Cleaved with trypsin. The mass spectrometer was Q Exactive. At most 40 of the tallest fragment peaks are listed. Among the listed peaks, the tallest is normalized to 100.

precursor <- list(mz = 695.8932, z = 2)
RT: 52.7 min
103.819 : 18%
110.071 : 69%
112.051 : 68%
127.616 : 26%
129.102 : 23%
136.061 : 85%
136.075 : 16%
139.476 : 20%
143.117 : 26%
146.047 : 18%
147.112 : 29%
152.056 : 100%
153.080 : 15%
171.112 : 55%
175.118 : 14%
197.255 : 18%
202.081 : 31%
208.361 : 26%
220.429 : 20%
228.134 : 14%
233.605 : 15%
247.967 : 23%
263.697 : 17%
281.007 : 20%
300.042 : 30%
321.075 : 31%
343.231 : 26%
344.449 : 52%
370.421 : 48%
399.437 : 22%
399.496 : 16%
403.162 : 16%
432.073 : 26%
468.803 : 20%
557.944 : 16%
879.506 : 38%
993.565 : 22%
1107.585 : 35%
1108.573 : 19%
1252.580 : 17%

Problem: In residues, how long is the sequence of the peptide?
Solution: Its length is 13 residues.

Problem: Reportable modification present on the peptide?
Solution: No, nothing to report.

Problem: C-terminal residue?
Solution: Lysine, K.

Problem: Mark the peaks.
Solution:
147.112,y1 +K
343.231,y3 +PV
879.506,y8
1107.585,y10 +NN
171.112,b2 +VA
129.102,y1-H2O
143.117,a2
110.071,Imm-H

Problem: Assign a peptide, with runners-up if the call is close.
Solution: VALNNGTLQHPVK [99%]

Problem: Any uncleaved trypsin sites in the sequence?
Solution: No missed sites.

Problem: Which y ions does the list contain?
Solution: y1, y3, y8 and y10.

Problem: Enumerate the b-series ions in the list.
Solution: b2.